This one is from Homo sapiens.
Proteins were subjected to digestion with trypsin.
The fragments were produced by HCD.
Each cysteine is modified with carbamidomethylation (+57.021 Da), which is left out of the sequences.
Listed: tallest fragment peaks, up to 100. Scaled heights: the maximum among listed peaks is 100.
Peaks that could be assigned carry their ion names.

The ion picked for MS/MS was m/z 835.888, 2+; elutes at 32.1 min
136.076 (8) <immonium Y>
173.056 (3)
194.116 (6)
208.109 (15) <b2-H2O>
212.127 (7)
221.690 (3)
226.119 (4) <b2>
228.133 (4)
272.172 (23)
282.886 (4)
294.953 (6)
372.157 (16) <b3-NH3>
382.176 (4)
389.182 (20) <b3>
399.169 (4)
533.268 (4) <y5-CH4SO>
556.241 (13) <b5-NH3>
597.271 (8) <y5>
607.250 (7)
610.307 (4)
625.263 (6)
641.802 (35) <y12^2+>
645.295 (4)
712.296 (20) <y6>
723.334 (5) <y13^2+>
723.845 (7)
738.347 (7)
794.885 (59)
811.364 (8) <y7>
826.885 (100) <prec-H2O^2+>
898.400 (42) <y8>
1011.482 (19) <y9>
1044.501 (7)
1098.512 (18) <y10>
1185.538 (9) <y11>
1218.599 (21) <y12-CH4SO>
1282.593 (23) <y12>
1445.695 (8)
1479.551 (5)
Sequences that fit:
- QPYPSSLSVDTSM(ox)SR: firm
Theoretical neutral mass: 1669.7618 Da | Explained intensity: 69% | Cleavages seen: 9 of 14 | Protein: Lymphoid enhancer-binding factor 1 (LEF1, Q9UJU2) | Residues: 227-241 | Order not fixed by the main ion series: Q1-P2, T11-R15